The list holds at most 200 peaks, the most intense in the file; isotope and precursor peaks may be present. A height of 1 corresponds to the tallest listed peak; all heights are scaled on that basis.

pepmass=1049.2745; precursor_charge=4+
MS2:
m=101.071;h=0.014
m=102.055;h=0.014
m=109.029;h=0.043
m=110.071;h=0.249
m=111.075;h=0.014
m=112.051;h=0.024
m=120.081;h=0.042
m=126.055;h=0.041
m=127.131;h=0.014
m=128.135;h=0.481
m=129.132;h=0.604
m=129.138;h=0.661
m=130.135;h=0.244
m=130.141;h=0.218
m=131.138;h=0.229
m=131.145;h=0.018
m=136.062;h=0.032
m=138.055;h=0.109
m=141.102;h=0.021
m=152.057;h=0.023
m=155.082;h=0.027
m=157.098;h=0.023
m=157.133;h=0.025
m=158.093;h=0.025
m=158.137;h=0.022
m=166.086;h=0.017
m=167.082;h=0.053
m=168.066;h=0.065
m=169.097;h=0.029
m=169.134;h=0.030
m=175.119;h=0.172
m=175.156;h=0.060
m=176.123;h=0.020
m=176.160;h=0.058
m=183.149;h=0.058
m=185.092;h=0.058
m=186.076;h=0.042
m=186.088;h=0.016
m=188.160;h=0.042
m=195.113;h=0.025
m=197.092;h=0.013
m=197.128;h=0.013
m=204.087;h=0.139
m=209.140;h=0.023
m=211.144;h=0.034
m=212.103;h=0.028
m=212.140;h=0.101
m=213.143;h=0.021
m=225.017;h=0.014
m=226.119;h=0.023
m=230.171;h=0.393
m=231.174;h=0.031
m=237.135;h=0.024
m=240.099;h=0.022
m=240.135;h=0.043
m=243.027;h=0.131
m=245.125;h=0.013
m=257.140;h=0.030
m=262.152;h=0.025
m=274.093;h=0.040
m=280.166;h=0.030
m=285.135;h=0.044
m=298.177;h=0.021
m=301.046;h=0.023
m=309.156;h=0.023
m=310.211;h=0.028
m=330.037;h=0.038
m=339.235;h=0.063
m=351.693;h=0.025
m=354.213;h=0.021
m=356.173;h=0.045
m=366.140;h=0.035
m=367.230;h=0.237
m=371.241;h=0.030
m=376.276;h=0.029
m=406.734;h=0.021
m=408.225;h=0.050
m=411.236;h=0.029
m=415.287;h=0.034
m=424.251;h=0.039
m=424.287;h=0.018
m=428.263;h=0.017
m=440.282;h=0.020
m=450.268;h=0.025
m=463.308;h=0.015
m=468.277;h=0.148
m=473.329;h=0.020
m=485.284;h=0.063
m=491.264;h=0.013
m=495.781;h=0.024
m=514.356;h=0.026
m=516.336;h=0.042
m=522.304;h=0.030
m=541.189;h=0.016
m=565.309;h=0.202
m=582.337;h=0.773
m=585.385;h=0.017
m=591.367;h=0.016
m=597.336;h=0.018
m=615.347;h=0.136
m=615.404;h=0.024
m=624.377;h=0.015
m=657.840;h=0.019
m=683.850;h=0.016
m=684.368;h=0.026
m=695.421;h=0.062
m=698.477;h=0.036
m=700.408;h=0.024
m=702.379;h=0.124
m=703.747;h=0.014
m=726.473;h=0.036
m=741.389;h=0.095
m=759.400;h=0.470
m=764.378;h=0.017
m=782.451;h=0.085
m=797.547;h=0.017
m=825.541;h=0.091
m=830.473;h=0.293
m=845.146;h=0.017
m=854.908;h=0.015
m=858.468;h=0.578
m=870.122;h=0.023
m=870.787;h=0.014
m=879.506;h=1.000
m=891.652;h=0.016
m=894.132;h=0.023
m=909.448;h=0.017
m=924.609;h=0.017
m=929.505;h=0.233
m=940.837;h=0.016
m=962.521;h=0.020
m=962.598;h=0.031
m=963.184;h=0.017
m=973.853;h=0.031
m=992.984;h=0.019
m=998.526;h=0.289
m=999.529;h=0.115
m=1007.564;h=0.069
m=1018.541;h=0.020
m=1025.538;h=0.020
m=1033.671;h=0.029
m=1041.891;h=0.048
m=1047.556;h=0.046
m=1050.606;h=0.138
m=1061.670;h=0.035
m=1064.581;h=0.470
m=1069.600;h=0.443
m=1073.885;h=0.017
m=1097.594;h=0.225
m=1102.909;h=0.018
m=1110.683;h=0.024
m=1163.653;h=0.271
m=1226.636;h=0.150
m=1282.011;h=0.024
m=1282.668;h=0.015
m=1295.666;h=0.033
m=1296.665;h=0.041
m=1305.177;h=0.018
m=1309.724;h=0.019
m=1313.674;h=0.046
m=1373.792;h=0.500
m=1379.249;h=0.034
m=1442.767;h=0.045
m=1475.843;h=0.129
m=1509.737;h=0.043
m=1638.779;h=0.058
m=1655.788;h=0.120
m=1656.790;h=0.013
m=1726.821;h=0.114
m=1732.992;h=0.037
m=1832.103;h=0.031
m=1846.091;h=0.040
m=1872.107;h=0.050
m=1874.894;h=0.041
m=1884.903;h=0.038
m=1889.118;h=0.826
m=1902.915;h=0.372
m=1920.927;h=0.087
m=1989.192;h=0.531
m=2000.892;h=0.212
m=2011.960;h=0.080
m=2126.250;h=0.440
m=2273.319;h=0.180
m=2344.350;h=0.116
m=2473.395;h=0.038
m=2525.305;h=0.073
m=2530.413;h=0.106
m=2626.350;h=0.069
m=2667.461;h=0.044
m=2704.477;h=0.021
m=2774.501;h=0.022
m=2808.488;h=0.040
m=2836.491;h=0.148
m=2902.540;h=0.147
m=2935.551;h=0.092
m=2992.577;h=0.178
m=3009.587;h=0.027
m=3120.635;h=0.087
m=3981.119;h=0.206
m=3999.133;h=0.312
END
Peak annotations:
- 175.119: y1 +R
- 371.241: y3 +PV
- 428.263: y4 +G
- 485.284: y5 +G
- 582.337: y6 +P
- 695.421: y7 +I
- 782.451: y8 +S
- 879.506: y9 +P
- 1007.564: y10 +Q
- 1064.581: y11 +G
- 1163.653: y12 +V
- 1373.792: y14 +PI
- 1832.103: y16 +K[TMT6plex]T
- 1889.118: y17 +G
- 367.230: b1 +[TMT6plex]-H
- 468.277: b2 +T
- 615.347: b3 +F
- 702.379: b4 +S
- 351.693: b4^2
- 759.400: b5 +G
- 858.468: b6 +V
- 929.505: b7 +A
- 158.093: y1-17
- 354.213: y3-17
- 411.236: y4-17
- 565.309: y6-17
- 1047.556: y11-17
- 1872.107: y17-17
- 450.268: b2-18
- 597.336: b3-18
- 684.368: b4-18
- 741.389: b5-18
- 998.526: b8-98
- 1097.594: b9-98
- 1226.636: b10-98
- 1313.674: b11-98
- 339.235: a1
- 440.282: a2
- 830.473: a6
- 155.082: int PG
- 157.098: int GV
- 167.082: int PS-18
- 169.134: int PV-28
- 183.149: int PI-28
- 185.092: int PS
- 186.088: int GQ
- 197.128: int PV
- 209.140: int HV-28
- 211.144: int PI
- 212.103: int PGG
- 226.119: int QP
- 237.135: int HV
- 257.140: int FH-28
- 280.166: int PSI-18
- 285.135: int FH
- 298.177: int PSI
- 309.156: int PGGP
- 310.211: int PIV
- 356.173: int AFH
- 408.225: int PGGPV
- 415.287: int GK[TMT6plex]
- 514.356: int VGK[TMT6plex]
- 516.336: int GK[TMT6plex]T
- 615.404: int VGK[TMT6plex]T
- 101.071: imm Q
- 102.055: imm E
- 110.071: imm H
- 120.081: imm F
- 230.171: whole tag
- 127.131: reporter
- 128.135: reporter
- 129.132: reporter
- 129.138: reporter
- 130.135: reporter
- 130.141: reporter
- 131.138: reporter
- 131.145: reporter
- 111.075: imm H iso1
- 176.123: y1 iso1
- 231.174: whole tag iso1
- 999.529: b8-98 iso1
Best match: [TMT6plex]-HTFSGVAS[Phospho]VESSS[Phospho]GEAFHVGK[TMT6plex]TPIVGQPSIPGGPVR (prob. 0.30); or [TMT6plex]-HTFSGVAS[Phospho]VESS[Phospho]SGEAFHVGK[TMT6plex]TPIVGQPSIPGGPVR (prob. 0.30); or [TMT6plex]-HTFSGVASVES[Phospho]S[Phospho]SGEAFHVGK[TMT6plex]TPIVGQPSIPGGPVR (prob. 0.15); or [TMT6plex]-HTFSGVASVES[Phospho]SS[Phospho]GEAFHVGK[TMT6plex]TPIVGQPSIPGGPVR (prob. 0.10)
Same sequence; the site is what is uncertain.
Neutral mass: 4193.069 Da

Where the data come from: Species sampled: Homo sapiens. Digestion enzyme: trypsin. MS/MS acquired on Q Exactive HF-X. Peaks come from MaxQuant's processed lists, in which most multiply charged fragments are given as 1+.